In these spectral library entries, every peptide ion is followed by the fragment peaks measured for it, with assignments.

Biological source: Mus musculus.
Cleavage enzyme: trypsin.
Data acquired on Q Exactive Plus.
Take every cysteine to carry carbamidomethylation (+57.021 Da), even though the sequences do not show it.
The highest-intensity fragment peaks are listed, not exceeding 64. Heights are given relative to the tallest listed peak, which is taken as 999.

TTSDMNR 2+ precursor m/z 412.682
622.261   999 [y5]
130.086   735
74.061   518 [a1]
175.107   515 [a2]
420.202   459 [y3]
252.035   459
175.119   448 [y1]
178.053   378
395.169   345
157.097   280
158.092   262 [y1-NH3]
129.102   258
203.102   255 [b2]
228.098   246
70.066   243
269.062   242
356.157   217
535.227   215 [y4]
115.123   199
86.097   197
238.083   195
256.094   190
239.066   181
396.148   181
113.072   173
251.052   165
84.082   163
377.157   162
378.140   151
215.114   151
160.043   147
72.081   143
326.146   138
115.087   130
385.180   128
185.092   128 [b2-H2O]
112.087   126 [imm R-NH3]
281.062   121
344.148   116
103.123   115
381.664   113
116.071   106
723.306   106 [y6]
127.050   100
269.123   100
152.082   98
112.076   97
366.139   96
370.171   94
251.113   94
159.076   91
173.128   91
305.123   58
563.242   56
448.213   55
267.109   52
286.151   51
102.055   50
161.092   48
110.071   44
289.161   44 [y2]
226.117   44
210.087   43
364.143   42
ID confidence: secure

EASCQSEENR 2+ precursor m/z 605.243
634.277   999 [y5]
491.244   790
762.331   608 [y6]
173.092   405 [a2]
745.311   365 [y6-NH3]
175.118   364 [y1]
289.161   361 [y2]
332.192   342
1009.394   338 [y8]
133.043   319 [imm C(cam)]
547.242   311 [y4]
105.066   174
261.156   162
922.357   150 [y7]
274.121   134
588.275   133
418.202   131 [y3]
270.107   126 [b3-H2O]
492.218   114
269.124   111
155.082   95
183.077   95 [b2-H2O]
248.071   91 [int(SC)]
289.096   88 [int(CQ)]
129.102   86
ID confidence: secure

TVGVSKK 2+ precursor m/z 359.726
173.128   999 [a2]
175.118   995
518.328   537 [y5]
129.102   355 [y1-H2O]
72.081   339 [imm V]
86.097   254
84.081   198 [imm K-NH3]
147.112   181 [y1]
216.133   178 [int(SK)]
229.129   154
201.123   153 [b2]
342.213   136
246.172   128
324.202   127
158.092   116
185.128   105
244.165   105
74.060   100 [a1]
362.238   97 [y3]
157.132   77
130.086   76 [y1-NH3]
101.071   68
247.009   68
115.123   57
70.066   54
323.016   47
116.070   47
187.143   44
163.075   27
185.164   26
619.300   25
288.202   24
128.107   23
60.056   23
159.112   23 [int(VS-CO)]
133.096   23
56.050   22
115.086   22
275.207   22 [y2]
103.123   22
390.236   21
258.144   20 [b3]
112.087   20
617.394   19 [y6]
187.107   19 [int(VS)]
300.203   17
110.071   17
55.055   17
497.297   16
240.133   16 [b3-H2O]
84.045   16
211.143   16
88.040   16
257.197   16 [y2-H2O]
135.013   15
346.208   15
341.233   14
153.023   14
102.055   13
131.080   13
225.098   13
ID confidence: secure

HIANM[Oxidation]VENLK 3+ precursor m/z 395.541
86.097   999 [imm L/I]
127.086   778
120.081   600
436.228   595 [b4]
110.071   590 [imm H]
129.102   561 [y1-H2O]
135.080   516
84.081   501 [imm K-NH3]
287.160   494
543.286   423
136.075   383
513.348   379
175.118   374
503.281   334 [y4]
115.123   329
147.112   312 [y1]
251.149   290 [b2]
223.155   287 [a2]
130.086   260 [y1-NH3]
644.333   245
187.143   233
377.210   224
249.160   223
485.269   217 [y4-H2O]
387.271   216
221.127   214
293.174   202
602.347   202 [y5]
374.237   182 [y3]
103.123   157
123.080   152
176.106   144
198.112   135
260.197   134 [y2]
387.201   129
244.092   120
583.264   113 [b5]
387.166   82
576.333   79
260.137   76
304.177   72 [b3-H2O]
575.331   72
257.179   71
295.672   70
368.531   70
101.071   68
292.135   66 [b5++]
378.188   64
322.185   63 [b3]
157.133   62
87.055   62 [imm N]
84.045   62 [imm E-H2O]
351.682   61
109.065   61
486.265   61
422.702   55
97.065   55
226.082   51
359.197   49
186.167   49
237.626   47
249.122   47
102.055   47 [imm E]
333.187   46
ID confidence: secure

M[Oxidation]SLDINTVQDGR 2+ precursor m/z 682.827
185.164   999
789.381   791 [y7]
213.159   507
187.144   297
675.341   280 [y6]
262.150   275
232.140   268 [y2]
674.832   234
875.434   221
175.118   220 [y1]
215.138   219
216.097   208
1001.537   207
759.399   196
574.292   187 [y5]
129.102   184
397.187   184
819.376   179
309.128   176
136.075   173
380.204   171
987.486   169
654.331   169
661.301   157
101.071   156 [imm Q]
1150.536   148
414.713   143
201.122   141
617.298   138
662.330   137
706.293   134
772.358   128 [y7-NH3]
591.305   127
396.162   119
270.143   117
811.432   117
110.071   116
674.331   112
577.260   111
272.170   110
846.429   105
238.118   103
347.166   103 [y3]
183.112   101
147.112   98
173.128   94
423.718   94
1052.452   92
185.128   91
460.248   90
339.140   88
386.189   84 [y7-H2O++]
416.078   83
902.467   81 [y8]
879.415   78
366.151   53
730.381   53
858.434   50
169.097   49
377.176   49
225.041   48
933.452   48
971.474   47
228.133   47
ID confidence: secure